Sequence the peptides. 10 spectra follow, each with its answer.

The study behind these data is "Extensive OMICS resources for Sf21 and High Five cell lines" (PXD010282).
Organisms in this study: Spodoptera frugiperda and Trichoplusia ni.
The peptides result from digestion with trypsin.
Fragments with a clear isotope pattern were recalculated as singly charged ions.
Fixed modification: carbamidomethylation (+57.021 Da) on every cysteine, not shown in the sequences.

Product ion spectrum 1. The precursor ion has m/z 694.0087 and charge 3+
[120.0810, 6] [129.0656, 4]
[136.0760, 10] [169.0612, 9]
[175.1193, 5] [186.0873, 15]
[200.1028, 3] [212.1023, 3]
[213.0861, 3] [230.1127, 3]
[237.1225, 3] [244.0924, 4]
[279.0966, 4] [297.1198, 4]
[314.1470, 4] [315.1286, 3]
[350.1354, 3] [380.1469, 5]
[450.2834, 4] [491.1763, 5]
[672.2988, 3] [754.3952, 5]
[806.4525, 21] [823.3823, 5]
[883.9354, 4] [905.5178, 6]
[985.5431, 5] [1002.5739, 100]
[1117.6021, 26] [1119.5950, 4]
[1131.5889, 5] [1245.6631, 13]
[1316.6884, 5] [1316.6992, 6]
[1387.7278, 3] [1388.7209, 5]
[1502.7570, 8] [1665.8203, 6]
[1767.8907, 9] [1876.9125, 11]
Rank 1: GQQTYDAAQDPVLNEFKR
Match confidence: 0.99
Other possibilities: none
Modifications: none | Molecular formula: C90H138N26O31 | Calculated mass: 2079.0021 Da | Matched intensity: 85% | Species: Trichoplusia ni | Stretches of unproven order: G1-Q2, L13-E15, F16-K17
Marked peaks: y1+ at 175.1193; y3+ at 450.2834; y6+ at 806.4525; y7+ at 905.5178; y8+ at 1002.5739; y9+ at 1117.6021; y10+ at 1245.6631; y11+ at 1316.6992; y12+ at 1387.7278; y13+ at 1502.7570; y14+ at 1665.8203; y15++ at 883.9354; b2+ at 186.0873; b3+ at 314.1470; y8-NH3+ at 985.5431; y16-H2O+ at 1876.9125; b2-NH3+ at 169.0612; b3-NH3+ at 297.1198; int(AQ) at 200.1028; int(QT-H2O) at 212.1023; int(DP) at 213.0861; int(QT) at 230.1127; int(QD) at 244.0924; int(YD) at 279.0966; int(AQD) at 315.1286; int(YDA) at 350.1354; int(TYD) at 380.1469; immonium F at 120.0810; immonium Y at 136.0760

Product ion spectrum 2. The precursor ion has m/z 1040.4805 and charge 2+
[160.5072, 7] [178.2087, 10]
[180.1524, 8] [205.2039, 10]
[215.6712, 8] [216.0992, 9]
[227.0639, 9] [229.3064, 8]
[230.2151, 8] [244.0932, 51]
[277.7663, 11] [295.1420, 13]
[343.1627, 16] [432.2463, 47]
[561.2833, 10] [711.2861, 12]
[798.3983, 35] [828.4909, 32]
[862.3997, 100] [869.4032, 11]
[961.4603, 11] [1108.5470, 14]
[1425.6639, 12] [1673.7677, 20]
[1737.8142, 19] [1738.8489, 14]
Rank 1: QDVPSQTTDFVGPM[Oxidation]EPTSK
Match confidence: 0.90
Other possibilities: none
Modifications: oxidation on M14 | Molecular formula: C88H138N22O34S | Calculated mass: 2078.9467 Da | Matched intensity: 68% | Species: Trichoplusia ni | Stretches of unproven order: Q1-D2, P4-Q6, T7-D9, G12-M14, P16-K19
Marked peaks: y4+ at 432.2463; y5+ at 561.2833; y8+ at 862.3997; y9+ at 961.4603; y10+ at 1108.5470; y13+ at 1425.6639; y16+ at 1737.8142; y16++ at 869.4032; b2+ at 244.0932; b3+ at 343.1627; y8-CH4SO+ at 798.3983; b2-NH3+ at 227.0639; a2+ at 216.0992

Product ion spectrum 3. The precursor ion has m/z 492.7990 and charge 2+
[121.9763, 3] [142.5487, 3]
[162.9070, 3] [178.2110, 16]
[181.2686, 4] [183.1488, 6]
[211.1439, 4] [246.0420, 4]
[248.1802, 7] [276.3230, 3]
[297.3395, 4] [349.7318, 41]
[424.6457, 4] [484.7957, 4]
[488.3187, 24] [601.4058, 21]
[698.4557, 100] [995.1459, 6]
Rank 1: [Acetyl]-MLPLSLLR
Match confidence: 0.90
Other possibilities: none
Modifications: acetylation on the N-terminus | Molecular formula: C45H81N11O11S | Calculated mass: 983.5838 Da | Matched intensity: 76% | Stretches of unproven order: M1-L2, S5-R8
Marked peaks: y4+ at 488.3187; y5+ at 601.4058; y6+ at 698.4557; y6++ at 349.7318; int(LP-CO) at 183.1488; int(LP) at 211.1439

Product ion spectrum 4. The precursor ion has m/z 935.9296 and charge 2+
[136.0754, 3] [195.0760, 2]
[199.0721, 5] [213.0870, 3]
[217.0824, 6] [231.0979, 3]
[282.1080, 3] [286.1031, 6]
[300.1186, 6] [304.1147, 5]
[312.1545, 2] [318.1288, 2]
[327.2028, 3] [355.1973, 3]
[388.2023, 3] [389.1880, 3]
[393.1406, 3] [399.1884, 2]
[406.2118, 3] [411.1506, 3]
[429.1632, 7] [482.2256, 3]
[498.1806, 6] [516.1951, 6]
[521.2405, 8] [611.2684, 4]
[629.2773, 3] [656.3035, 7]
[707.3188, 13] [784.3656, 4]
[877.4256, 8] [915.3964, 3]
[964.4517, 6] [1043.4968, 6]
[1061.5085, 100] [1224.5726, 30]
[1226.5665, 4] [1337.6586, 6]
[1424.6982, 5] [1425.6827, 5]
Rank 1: ETSESLYPSGLWDQMK
Match confidence: 0.99
Other possibilities: none
Modifications: none | Molecular formula: C82H123N19O29S | Calculated mass: 1869.8455 Da | Matched intensity: 84% | Stretches of unproven order: E1-T2, G10-L11, Q14-K16
Marked peaks: y3+ at 406.2118; y4+ at 521.2405; y5+ at 707.3188; y7+ at 877.4256; y8+ at 964.4517; y9+ at 1061.5085; y10+ at 1224.5726; y11+ at 1337.6586; y12+ at 1424.6982; b2+ at 231.0979; b3+ at 318.1288; y3-H2O+ at 388.2023; y3-NH3+ at 389.1880; y9-H2O+ at 1043.4968; b2-H2O+ at 213.0870; b3-H2O+ at 300.1186; b4-H2O+ at 429.1632; b5-H2O+ at 516.1951; b6-H2O+ at 629.2773; int(SE-H2O) at 199.0721; int(SE) at 217.0824; int(SES-H2O) at 286.1031; int(SES) at 304.1147; int(PSGL) at 355.1973; int(PSGLWD) at 656.3035; immonium Y at 136.0754

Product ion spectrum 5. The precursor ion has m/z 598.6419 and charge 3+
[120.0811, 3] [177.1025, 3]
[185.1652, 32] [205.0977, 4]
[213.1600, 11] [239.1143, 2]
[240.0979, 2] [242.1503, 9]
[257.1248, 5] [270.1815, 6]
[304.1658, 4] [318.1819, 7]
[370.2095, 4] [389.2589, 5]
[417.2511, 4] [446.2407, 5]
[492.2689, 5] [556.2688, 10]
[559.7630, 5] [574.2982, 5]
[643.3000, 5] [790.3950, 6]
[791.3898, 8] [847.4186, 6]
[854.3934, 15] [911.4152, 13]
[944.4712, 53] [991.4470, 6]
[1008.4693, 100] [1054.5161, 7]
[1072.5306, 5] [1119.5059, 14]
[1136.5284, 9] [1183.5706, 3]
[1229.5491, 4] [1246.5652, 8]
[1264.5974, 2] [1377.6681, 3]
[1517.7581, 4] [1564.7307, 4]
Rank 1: LVGFLQQPGPNSPHM[Oxidation]R
Match confidence: 0.99
Other possibilities: none
Modifications: oxidation on M15 | Molecular formula: C79H124N24O22S | Calculated mass: 1792.9043 Da | Matched intensity: 93% | Species: Trichoplusia ni | Stretches of unproven order: L1-V2, P10-N11, P13-R16
Marked peaks: y4+ at 556.2688; y5+ at 643.3000; y7+ at 854.3934; y8+ at 911.4152; y9+ at 1008.4693; y10+ at 1136.5284; y11+ at 1264.5974; y12+ at 1377.6681; y14++ at 791.3898; b2+ at 213.1600; b3+ at 270.1815; b4+ at 417.2511; y4-CH4SO+ at 492.2689; y7-CH4SO+ at 790.3950; y8-CH4SO+ at 847.4186; y9-CH4SO+ at 944.4712; y9-NH3+ at 991.4470; y10-CH4SO+ at 1072.5306; y10-NH3+ at 1119.5059; y10-H2O++ at 559.7630; y11-H2O+ at 1246.5652; y14-CH4SO+ at 1517.7581; y14-NH3+ at 1564.7307; a2+ at 185.1652; int(GF-CO) at 177.1025; int(GF) at 205.0977; int(LQ) at 242.1503; int(QQ) at 257.1248; int(VGF) at 304.1658; int(GFL) at 318.1819; int(LQQ) at 370.2095; int(GFLQ) at 446.2407; immonium F at 120.0811

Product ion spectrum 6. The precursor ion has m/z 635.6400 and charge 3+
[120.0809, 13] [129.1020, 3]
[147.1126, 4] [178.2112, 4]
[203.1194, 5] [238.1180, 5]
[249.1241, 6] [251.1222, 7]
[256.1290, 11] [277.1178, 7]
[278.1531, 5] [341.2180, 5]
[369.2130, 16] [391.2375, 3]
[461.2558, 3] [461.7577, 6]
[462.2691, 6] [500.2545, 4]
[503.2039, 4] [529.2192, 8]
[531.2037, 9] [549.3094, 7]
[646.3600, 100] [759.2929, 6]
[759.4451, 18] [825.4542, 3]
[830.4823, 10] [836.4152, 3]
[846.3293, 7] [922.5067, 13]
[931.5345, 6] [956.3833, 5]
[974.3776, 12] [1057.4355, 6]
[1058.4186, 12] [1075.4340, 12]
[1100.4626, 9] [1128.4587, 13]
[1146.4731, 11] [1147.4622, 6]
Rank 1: FMDHPMSQTALPSALMK
Match confidence: 0.99
Other possibilities: none
Modifications: none | Molecular formula: C83H133N21O24S3 | Calculated mass: 1903.8994 Da | Matched intensity: 82% | Stretches of unproven order: F1-H4, P5-M6
Marked peaks: y1+ at 147.1126; y2+ at 278.1531; y3+ at 391.2375; y4+ at 462.2691; y5+ at 549.3094; y6+ at 646.3600; y7+ at 759.4451; y8+ at 830.4823; y9+ at 931.5345; b4+ at 531.2037; b6+ at 759.2929; b7+ at 846.3293; b8+ at 974.3776; b9+ at 1075.4340; b10+ at 1146.4731; y1-H2O+ at 129.1020; b8-H2O+ at 956.3833; b9-H2O+ at 1057.4355; b9-NH3+ at 1058.4186; b9-H2O++ at 529.2192; b10-H2O+ at 1128.4587; a2+ at 251.1222; a4+ at 503.2039; int(PSA-H2O) at 238.1180; int(PSA) at 256.1290; int(ALPS) at 369.2130; int(PSALM) at 500.2545; immonium F at 120.0809

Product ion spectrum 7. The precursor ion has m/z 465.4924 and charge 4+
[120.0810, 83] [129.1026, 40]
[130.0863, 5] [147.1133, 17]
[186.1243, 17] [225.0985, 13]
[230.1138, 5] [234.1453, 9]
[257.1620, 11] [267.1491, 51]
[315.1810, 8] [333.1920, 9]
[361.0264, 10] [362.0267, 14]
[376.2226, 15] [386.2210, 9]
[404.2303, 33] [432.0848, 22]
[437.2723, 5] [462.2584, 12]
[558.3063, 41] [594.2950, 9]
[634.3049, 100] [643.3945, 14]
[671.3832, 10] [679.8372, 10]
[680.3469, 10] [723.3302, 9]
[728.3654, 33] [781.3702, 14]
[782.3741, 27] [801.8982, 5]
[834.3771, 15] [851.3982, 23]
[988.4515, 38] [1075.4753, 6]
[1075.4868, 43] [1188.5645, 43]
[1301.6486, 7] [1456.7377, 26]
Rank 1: AGKFPGLLSHQESMTQK
Match confidence: 0.99
Other possibilities: none
Modifications: none | Molecular formula: C81H131N23O25S | Calculated mass: 1857.9407 Da | Matched intensity: 64% | Stretches of unproven order: A1-K3, S13-M14, T15-Q16
Marked peaks: y1+ at 147.1133; y3+ at 376.2226; y5+ at 594.2950; y6+ at 723.3302; y7+ at 851.3982; y8+ at 988.4515; y9+ at 1075.4868; y10+ at 1188.5645; y11+ at 1301.6486; y12++ at 679.8372; y13++ at 728.3654; y14++ at 801.8982; b3+ at 257.1620; b4+ at 404.2303; b6+ at 558.3063; b7+ at 671.3832; y1-H2O+ at 129.1026; y1-NH3+ at 130.0863; y7-NH3+ at 834.3771; b3-H2O++ at 120.0810; b4-H2O+ at 386.2210; a7+ at 643.3945; int(GK) at 186.1243; int(SH) at 225.0985; int(TQ) at 230.1138; int(GKF) at 333.1920

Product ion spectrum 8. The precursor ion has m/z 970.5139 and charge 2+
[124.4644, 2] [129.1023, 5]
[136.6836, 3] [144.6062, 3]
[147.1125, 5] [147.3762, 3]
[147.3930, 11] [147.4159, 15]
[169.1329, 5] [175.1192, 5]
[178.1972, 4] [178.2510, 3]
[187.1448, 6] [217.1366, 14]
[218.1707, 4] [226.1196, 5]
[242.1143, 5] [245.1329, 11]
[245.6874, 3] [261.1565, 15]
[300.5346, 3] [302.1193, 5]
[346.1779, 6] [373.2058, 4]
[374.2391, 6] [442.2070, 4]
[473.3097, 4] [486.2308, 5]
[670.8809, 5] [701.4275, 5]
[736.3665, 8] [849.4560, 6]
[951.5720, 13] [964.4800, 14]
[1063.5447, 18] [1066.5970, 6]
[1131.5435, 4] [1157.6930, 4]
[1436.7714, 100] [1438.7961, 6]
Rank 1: LMTSAPSSVDHIIDVINK
Match confidence: 0.99
Other possibilities: none
Modifications: none | Molecular formula: C84H142N22O28S | Calculated mass: 1939.0085 Da | Matched intensity: 55% | Species: Trichoplusia ni | Stretches of unproven order: L1-M2, S4-A5, P6-V9, H11-I12, I13-D14
Marked peaks: y1+ at 147.1125; y2+ at 261.1565; y3+ at 374.2391; y4+ at 473.3097; y6+ at 701.4275; y8+ at 951.5720; y9+ at 1066.5970; y13+ at 1436.7714; b2+ at 245.1329; b3+ at 346.1779; y1-H2O+ at 129.1023; b5-H2O+ at 486.2308; a2+ at 217.1366

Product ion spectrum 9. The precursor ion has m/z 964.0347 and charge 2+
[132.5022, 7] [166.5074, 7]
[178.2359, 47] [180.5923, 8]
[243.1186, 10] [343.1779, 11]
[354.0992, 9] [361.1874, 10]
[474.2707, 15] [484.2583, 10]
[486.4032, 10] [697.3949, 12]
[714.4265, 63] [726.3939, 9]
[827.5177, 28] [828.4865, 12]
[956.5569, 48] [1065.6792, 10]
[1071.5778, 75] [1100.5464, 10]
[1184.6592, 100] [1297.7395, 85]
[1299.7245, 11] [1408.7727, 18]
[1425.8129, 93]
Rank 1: GPSFIQLIDELPSLNRK
Match confidence: 0.90
Other possibilities: none
Modifications: none | Molecular formula: C87H143N23O26 | Calculated mass: 1926.0575 Da | Matched intensity: 77% | Stretches of unproven order: G1-I5, P12-K17
Marked peaks: y6+ at 714.4265; y7+ at 827.5177; y8+ at 956.5569; y9+ at 1071.5778; y10+ at 1184.6592; y11+ at 1297.7395; y12+ at 1425.8129; b10+ at 1100.5464; y6-NH3+ at 697.3949; y12-NH3+ at 1408.7727; b5-H2O+ at 484.2583; b7-NH3+ at 726.3939

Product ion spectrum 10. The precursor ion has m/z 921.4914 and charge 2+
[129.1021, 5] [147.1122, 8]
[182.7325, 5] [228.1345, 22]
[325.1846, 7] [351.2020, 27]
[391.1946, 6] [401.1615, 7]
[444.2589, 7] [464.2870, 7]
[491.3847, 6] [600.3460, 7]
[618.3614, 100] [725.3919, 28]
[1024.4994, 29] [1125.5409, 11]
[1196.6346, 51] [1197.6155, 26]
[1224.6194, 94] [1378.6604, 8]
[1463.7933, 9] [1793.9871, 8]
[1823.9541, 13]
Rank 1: SREPAALPSDTVPGLGFK
Match confidence: 0.90
Other possibilities: none
Modifications: none | Molecular formula: C82H132N22O26 | Calculated mass: 1840.9683 Da | Matched intensity: 69% | Species: Trichoplusia ni | Stretches of unproven order: S1-L7, P8-D10, P13-G14, G16-F17
Marked peaks: y1+ at 147.1122; y3+ at 351.2020; y4+ at 464.2870; y6+ at 618.3614; b7+ at 725.3919; b10+ at 1024.4994; b11+ at 1125.5409; b12+ at 1224.6194; y1-H2O+ at 129.1021; int(GLG) at 228.1345; int(PGLG) at 325.1846